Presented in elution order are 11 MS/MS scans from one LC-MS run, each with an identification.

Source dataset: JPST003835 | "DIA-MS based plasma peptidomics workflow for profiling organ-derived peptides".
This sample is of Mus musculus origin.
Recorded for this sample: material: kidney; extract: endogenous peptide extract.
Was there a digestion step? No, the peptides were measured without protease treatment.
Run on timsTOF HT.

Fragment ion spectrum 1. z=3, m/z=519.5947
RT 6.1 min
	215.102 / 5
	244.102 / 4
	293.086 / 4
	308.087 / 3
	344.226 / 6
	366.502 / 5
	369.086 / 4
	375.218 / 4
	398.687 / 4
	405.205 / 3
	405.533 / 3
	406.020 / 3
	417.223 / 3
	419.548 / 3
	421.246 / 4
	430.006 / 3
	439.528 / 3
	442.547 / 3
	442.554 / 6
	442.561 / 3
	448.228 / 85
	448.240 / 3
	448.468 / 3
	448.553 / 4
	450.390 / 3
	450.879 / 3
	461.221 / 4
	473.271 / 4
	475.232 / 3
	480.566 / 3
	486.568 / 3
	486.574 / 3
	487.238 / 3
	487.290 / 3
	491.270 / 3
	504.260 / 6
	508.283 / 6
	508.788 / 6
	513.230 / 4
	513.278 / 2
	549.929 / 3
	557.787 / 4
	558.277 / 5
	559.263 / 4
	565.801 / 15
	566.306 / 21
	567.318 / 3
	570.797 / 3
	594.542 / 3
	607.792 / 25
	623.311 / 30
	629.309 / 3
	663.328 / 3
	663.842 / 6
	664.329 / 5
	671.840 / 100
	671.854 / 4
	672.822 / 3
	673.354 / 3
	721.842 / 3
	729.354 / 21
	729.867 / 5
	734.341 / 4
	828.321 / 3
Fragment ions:
| m/z | ion |
|---|---|
| 508.283 | y8++ |
| 565.801 | y9++ +D |
| 623.311 | y10++ +D |
| 671.840 | y11++ +P |
| 448.228 | y11+++ |
| 729.354 | y12++ +D |
| 486.568 | y12+++ |
| 215.102 | b2 +VD |
| 663.328 | y11-NH3++ |
| 508.788 | y8++ isotope |
| 566.306 | y9++ isotope |
Interpretation: VDPDDAEEQRRVK, highly likely
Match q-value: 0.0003

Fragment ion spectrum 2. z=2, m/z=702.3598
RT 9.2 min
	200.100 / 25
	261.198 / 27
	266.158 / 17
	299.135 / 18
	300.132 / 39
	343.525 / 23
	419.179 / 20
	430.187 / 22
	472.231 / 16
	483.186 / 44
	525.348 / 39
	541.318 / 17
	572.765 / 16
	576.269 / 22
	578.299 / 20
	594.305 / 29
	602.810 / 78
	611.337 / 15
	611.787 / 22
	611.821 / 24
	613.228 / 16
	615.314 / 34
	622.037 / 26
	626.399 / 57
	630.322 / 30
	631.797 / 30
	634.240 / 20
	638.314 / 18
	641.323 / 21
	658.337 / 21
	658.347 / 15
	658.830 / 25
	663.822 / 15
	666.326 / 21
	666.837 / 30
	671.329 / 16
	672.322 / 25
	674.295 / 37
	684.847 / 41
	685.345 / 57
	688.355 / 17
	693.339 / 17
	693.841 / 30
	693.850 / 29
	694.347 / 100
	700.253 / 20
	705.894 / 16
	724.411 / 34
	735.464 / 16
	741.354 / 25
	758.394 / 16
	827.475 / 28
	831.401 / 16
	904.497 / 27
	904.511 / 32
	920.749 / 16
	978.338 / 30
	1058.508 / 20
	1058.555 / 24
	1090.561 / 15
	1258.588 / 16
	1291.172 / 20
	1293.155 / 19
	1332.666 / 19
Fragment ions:
| m/z | ion |
|---|---|
| 525.348 | y4 |
| 626.399 | y5 +T |
| 904.511 | y7 +FM |
| 1090.561 | y9 +GE |
| 602.810 | y10++ +N |
| 1332.666 | y11 +Q |
| 666.837 | y11++ |
| 200.100 | b2 +AQ |
| 572.765 | b10++ |
| 594.305 | y10-NH3++ |
| 658.337 | y11-NH3++ |
| 483.186 | b5-NH3 |
| 693.841 | p-NH3++ |
Interpretation: AQNGEFMTHKLK, almost certain
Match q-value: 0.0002

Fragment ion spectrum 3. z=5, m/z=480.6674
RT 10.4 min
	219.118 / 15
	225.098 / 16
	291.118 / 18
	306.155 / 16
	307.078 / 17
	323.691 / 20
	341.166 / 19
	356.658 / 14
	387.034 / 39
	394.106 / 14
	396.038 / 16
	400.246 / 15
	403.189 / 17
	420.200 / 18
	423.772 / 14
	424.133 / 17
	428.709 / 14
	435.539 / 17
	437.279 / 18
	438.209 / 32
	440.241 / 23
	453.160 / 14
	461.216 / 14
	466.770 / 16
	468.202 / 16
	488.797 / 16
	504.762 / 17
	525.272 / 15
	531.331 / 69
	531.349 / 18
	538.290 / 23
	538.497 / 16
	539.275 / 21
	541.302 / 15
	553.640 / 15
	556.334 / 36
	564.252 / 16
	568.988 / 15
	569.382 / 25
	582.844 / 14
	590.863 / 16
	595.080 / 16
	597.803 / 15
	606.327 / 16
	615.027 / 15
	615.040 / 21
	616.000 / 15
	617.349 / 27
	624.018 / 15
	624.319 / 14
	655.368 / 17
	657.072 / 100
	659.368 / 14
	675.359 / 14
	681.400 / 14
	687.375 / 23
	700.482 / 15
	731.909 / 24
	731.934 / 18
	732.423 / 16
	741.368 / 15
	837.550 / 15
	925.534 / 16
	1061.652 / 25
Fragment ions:
| m/z | ion |
|---|---|
| 1061.652 | y9 |
| 531.331 | y9++ |
| 400.246 | y10+++ +H |
| 731.909 | y12++ +YT |
| 438.209 | b4 |
| 624.319 | b6 +VS |
| 341.166 | b7++ +G |
| 569.382 | y5-NH3 |
| 306.155 | b3-H2O |
| 420.200 | b4-H2O |
Interpretation: VHSNVSGQKYTHPQHIRKLLG, highly likely
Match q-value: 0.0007

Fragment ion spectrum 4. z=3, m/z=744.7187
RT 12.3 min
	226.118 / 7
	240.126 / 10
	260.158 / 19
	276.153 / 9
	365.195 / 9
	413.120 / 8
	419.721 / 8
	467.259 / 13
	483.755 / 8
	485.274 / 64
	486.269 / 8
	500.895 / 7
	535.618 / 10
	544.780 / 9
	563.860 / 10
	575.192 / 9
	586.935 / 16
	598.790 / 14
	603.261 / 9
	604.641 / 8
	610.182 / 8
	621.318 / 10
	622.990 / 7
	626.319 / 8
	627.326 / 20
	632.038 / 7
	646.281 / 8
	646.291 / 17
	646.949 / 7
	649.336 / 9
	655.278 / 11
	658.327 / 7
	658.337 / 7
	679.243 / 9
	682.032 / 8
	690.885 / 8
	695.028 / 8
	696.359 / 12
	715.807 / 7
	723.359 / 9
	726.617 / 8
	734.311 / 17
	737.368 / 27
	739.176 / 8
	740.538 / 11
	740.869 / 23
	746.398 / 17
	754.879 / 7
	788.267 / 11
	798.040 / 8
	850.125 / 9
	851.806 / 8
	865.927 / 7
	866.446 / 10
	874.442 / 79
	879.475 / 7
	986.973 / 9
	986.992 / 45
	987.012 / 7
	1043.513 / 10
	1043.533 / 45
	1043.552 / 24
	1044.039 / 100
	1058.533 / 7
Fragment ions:
| m/z | ion |
|---|---|
| 260.158 | y2 +LQ |
| 485.274 | y4 +PQ |
| 626.319 | y10++ |
| 754.879 | y12++ +EQ |
| 874.442 | b14++ |
| 986.992 | b16++ +PQ |
| 1043.533 | b17++ +L |
| 467.259 | y4-H2O |
| 866.446 | y14-H2O++ |
| 737.368 | b12-NH3++ |
| 865.927 | b14-NH3++ |
| 1044.039 | b17++ isotope |
Interpretation: EKPQLQEQPQQREQPQLQ, highly likely
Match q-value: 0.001

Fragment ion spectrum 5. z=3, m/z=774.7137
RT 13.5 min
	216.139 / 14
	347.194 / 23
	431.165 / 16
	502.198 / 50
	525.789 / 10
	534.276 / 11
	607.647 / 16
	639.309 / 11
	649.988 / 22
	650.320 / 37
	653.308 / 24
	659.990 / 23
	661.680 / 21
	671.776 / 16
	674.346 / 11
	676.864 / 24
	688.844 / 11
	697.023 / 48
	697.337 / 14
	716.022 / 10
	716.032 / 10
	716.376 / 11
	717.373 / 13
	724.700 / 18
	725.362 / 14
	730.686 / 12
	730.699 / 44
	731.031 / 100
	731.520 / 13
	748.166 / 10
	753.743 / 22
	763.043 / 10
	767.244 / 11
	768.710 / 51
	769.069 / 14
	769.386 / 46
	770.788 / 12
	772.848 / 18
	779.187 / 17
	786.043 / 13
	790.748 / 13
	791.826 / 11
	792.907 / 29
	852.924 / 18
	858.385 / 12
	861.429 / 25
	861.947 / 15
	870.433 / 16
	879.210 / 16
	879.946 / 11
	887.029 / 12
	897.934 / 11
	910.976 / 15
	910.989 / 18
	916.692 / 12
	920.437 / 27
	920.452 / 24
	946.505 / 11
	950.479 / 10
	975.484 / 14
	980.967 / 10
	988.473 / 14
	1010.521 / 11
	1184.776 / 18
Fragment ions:
| m/z | ion |
|---|---|
| 347.194 | y3 +LTN |
| 792.907 | y15++ |
| 861.429 | y16++ +H |
| 910.976 | y17++ +V |
| 946.505 | y18++ +A |
| 1010.521 | y19++ +Q |
| 431.165 | b3 +[Acetyl]-MEQ |
| 502.198 | b4 +A |
| 988.473 | b18++ |
| 725.362 | y7-H2O |
| 852.924 | y16-NH3++ |
| 639.309 | b11-H2O++ |
| 768.710 | p-H2O+++ |
Interpretation: [Acetyl]-MEQAVHGESKRGQVTGTHLTN, highly likely
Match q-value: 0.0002

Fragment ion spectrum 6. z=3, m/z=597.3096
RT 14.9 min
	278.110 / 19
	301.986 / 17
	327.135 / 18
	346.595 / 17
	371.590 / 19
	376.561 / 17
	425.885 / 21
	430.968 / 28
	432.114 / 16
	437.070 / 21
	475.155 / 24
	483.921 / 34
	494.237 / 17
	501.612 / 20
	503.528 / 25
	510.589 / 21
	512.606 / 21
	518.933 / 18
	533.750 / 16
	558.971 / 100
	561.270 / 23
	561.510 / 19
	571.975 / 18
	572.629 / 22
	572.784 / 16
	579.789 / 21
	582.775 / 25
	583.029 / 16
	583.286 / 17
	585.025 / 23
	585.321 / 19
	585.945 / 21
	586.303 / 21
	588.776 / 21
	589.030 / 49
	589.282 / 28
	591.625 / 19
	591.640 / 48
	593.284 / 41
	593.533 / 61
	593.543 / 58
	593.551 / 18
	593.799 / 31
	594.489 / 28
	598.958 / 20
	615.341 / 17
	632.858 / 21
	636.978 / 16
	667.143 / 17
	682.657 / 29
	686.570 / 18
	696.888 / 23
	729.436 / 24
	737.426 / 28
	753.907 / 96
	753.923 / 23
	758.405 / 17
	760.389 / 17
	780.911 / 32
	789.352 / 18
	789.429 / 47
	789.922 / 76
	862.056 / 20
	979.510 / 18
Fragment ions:
| m/z | ion |
|---|---|
| 632.858 | y10++ |
| 696.888 | y11++ +Q |
| 753.907 | y12++ +N |
| 789.429 | y13++ +A |
| 558.971 | y14+++ +P |
| 780.911 | y13-NH3++ |
| 591.640 | p-NH3+++ |
Interpretation: DPANQEIERGKTYLR, highly likely
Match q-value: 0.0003

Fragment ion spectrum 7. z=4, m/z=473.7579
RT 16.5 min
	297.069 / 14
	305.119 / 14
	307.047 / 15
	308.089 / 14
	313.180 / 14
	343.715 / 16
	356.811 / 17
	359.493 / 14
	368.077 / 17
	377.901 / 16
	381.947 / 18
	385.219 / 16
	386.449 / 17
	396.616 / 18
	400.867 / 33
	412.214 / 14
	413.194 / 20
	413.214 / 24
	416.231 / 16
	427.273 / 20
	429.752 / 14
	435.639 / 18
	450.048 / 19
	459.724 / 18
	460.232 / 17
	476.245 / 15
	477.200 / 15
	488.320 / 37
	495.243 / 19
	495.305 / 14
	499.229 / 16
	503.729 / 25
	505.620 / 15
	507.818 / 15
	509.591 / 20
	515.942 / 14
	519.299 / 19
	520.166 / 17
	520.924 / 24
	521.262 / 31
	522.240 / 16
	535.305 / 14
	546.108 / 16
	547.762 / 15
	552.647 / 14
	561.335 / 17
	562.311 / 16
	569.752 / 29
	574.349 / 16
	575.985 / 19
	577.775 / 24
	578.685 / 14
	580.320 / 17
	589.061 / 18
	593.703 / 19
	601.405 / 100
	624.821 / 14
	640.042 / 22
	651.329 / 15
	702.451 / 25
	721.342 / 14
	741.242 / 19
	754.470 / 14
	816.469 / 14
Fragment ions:
| m/z | ion |
|---|---|
| 488.320 | y4 |
| 601.405 | y5 +L |
| 702.451 | y6 +T |
| 459.724 | b8++ |
| 495.243 | b9++ +A |
Interpretation: MKNNQSKSANSTLRLLS, highly likely
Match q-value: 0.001

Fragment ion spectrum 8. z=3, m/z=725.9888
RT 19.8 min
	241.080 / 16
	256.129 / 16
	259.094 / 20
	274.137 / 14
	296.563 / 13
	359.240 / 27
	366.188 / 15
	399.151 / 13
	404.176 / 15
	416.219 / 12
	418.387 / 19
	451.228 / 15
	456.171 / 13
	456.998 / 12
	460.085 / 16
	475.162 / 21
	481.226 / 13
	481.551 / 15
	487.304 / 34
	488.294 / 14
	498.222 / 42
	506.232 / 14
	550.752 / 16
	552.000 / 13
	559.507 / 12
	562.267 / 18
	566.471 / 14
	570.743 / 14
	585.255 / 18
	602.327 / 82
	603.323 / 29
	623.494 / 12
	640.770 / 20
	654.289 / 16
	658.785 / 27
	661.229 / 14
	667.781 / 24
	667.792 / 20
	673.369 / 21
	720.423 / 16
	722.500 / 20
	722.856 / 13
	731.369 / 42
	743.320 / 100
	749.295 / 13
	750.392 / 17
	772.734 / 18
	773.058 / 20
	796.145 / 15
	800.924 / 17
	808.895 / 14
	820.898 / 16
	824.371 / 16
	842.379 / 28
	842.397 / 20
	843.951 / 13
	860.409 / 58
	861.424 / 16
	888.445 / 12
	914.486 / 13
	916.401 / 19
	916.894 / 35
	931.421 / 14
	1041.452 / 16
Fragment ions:
| m/z | ion |
|---|---|
| 359.240 | y3 +LRA |
| 487.304 | y4 +Q |
| 602.327 | y5 +D |
| 731.369 | y6 +E |
| 366.188 | y6++ |
| 860.409 | y7 +E |
| 667.792 | y11++ |
| 916.401 | y16++ |
| 274.137 | b3 +VSS |
| 743.320 | b8 |
| 842.397 | b9 +V |
| 550.752 | y9-H2O++ |
| 658.785 | y11-H2O++ |
| 256.129 | b3-H2O |
| 824.371 | b9-H2O |
| 399.151 | int. APDD |
| 498.222 | int. PDDAV |
| 585.255 | int. PDDAVS |
Interpretation: VSSAPDDAVSEEEEEDQLRA, highly likely
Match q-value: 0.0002

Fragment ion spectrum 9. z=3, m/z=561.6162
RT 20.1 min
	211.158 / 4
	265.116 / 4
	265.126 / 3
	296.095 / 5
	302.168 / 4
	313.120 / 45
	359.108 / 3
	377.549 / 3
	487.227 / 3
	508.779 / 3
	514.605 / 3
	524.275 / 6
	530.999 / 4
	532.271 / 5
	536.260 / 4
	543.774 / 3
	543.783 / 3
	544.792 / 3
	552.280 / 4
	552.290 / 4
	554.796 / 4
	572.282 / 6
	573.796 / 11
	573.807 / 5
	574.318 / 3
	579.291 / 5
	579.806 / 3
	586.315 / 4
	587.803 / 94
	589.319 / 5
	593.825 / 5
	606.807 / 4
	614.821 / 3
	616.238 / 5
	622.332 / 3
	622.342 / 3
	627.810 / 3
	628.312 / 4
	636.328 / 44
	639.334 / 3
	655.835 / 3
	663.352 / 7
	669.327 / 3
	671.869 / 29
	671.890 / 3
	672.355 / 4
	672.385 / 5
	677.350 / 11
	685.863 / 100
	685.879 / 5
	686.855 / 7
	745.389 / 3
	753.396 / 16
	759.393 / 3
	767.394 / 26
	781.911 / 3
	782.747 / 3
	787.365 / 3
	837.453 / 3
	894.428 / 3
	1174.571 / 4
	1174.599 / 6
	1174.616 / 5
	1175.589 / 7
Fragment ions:
| m/z | ion |
|---|---|
| 313.120 | y2 +YM |
| 552.280 | b11++ |
| 1174.599 | b12 +A |
| 587.803 | b12++ |
| 636.328 | b13++ +P |
| 685.863 | b14++ +V |
| 767.394 | b15++ +Y |
| 543.774 | b11-NH3++ |
| 579.291 | b12-NH3++ |
| 627.810 | b13-NH3++ |
| 677.350 | b14-NH3++ |
| 628.312 | b13-NH3++ isotope |
Interpretation: KGNYAERVGAGAPVYM, highly likely
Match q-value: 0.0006

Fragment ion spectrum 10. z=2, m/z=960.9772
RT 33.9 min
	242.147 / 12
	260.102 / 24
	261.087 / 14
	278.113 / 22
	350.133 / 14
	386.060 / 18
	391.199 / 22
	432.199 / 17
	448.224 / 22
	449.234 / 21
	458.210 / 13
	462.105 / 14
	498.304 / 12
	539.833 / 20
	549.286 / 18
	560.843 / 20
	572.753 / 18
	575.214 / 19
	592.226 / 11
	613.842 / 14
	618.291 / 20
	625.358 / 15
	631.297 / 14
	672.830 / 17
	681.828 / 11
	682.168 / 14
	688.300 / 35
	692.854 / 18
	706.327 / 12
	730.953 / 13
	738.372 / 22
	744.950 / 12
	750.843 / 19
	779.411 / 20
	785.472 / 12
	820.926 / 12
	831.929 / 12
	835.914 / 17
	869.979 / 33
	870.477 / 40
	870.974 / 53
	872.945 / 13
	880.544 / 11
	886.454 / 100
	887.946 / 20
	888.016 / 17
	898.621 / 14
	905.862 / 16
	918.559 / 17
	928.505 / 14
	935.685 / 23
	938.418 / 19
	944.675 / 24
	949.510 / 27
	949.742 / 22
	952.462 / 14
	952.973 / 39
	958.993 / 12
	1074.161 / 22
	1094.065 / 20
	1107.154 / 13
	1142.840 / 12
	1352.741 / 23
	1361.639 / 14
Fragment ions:
| m/z | ion |
|---|---|
| 278.113 | y2 +QM |
| 391.199 | y3 +L |
| 448.224 | y4 +G |
| 350.133 | b3 +FSD |
| 592.226 | b5 +NQ |
| 631.297 | b11++ |
| 886.454 | b16++ |
| 261.087 | y2-NH3 |
| 575.214 | b5-NH3 |
| 688.300 | b6-NH3 |
| 952.462 | p-NH3++ |
Interpretation: FSDNQLQEGKNVIGLQM, highly likely
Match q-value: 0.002

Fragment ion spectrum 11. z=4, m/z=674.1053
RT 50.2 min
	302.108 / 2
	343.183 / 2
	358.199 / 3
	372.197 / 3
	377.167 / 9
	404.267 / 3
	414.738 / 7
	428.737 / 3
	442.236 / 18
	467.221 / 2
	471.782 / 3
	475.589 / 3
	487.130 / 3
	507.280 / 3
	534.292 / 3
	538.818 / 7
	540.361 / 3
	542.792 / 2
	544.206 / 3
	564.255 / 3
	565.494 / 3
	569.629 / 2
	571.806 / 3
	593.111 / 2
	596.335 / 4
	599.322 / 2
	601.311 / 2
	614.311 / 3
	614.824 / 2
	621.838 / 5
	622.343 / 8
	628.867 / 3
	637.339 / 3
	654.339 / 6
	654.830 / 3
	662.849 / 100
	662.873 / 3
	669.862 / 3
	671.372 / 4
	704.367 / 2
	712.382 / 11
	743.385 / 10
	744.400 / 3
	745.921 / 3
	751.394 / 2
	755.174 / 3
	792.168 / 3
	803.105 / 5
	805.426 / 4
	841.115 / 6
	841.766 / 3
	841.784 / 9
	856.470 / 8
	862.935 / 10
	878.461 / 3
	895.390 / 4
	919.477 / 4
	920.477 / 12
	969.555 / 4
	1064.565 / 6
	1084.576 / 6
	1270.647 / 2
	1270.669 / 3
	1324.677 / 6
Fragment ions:
| m/z | ion |
|---|---|
| 377.167 | y3 +KDD |
| 1064.565 | y9 |
| 614.311 | y10++ +Y |
| 1324.677 | y11 +P |
| 662.849 | y11++ |
| 442.236 | y11+++ |
| 712.382 | y12++ +V |
| 805.426 | y13++ +W |
| 862.935 | y14++ +D |
| 919.477 | y15++ +L |
| 841.115 | y20+++ |
| 743.385 | b6 |
| 372.197 | b6++ |
| 856.470 | b7 +I |
| 428.737 | b7++ |
| 969.555 | b8 +L |
| 1084.576 | b9 +D |
| 542.792 | b9++ |
| 1270.647 | b10 +W |
| 654.339 | y11-NH3++ |
| 920.477 | b15-NH3++ |
| 669.862 | p-NH3++++ |
| 404.267 | int. KFK |
Interpretation: ATDWRLILDWVPYINGKFKKDD, highly likely
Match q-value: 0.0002